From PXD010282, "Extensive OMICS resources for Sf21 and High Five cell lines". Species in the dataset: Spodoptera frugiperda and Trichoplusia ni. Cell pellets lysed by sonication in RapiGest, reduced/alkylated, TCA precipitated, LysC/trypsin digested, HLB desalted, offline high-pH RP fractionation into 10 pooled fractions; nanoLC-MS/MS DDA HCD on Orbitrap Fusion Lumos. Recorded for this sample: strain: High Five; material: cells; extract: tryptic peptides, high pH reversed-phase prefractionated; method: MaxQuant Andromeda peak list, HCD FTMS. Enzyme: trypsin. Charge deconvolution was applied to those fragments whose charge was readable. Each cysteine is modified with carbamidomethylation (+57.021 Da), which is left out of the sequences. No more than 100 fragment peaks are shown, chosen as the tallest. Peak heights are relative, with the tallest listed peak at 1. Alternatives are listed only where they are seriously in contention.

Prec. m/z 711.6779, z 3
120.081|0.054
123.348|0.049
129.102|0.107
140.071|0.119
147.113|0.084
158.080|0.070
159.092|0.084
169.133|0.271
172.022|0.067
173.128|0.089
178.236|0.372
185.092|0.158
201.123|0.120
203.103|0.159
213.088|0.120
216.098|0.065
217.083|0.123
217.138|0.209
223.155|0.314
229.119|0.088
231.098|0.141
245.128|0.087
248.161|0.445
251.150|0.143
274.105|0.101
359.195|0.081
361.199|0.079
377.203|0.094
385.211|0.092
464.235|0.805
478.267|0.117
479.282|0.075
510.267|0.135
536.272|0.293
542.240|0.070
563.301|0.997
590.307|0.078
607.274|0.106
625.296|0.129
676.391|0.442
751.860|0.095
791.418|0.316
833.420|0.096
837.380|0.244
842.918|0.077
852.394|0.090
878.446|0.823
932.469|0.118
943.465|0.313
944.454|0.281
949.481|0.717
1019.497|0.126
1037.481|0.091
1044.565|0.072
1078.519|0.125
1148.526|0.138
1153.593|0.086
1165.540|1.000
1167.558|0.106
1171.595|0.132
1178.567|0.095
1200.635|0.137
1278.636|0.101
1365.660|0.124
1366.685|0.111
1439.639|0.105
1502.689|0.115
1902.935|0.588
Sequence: ETSLEAHSISEASDIVSETK
Confidence: 99%
Runners-up: none close
Molecular formula: C88H145N23O38; Monoisotopic mass: 2132.0121 Da; Precursor error: -0.1 ppm; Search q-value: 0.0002; Neutral mass: 2132.012 Da; Residues whose order the peaks leave open: E1-T2, S3-A6
Fragment matches:
129.102 → y1-H2O
147.113 → y1
173.128 → int(SL-CO)
201.123 → int(SL)
203.103 → a2
213.088 → b2-H2O
217.083 → int(SE)
229.119 → int(DI)
231.098 → b2
248.161 → y2
274.105 → int(ASD)
359.195 → y3-H2O
377.203 → y3
464.235 → y4
542.240 → b5-H2O
563.301 → y5
676.391 → y6
751.860 → y14++
791.418 → y7
837.380 → b8-H2O
842.918 → y16-H2O++
878.446 → y8
932.469 → y9-NH3
943.465 → y18-NH3++
949.481 → y9
1037.481 → b10-H2O
1078.519 → y10
1148.526 → y11-NH3
1165.540 → y11
1278.636 → y12
1365.660 → y13
1439.639 → b14-H2O
1902.935 → y18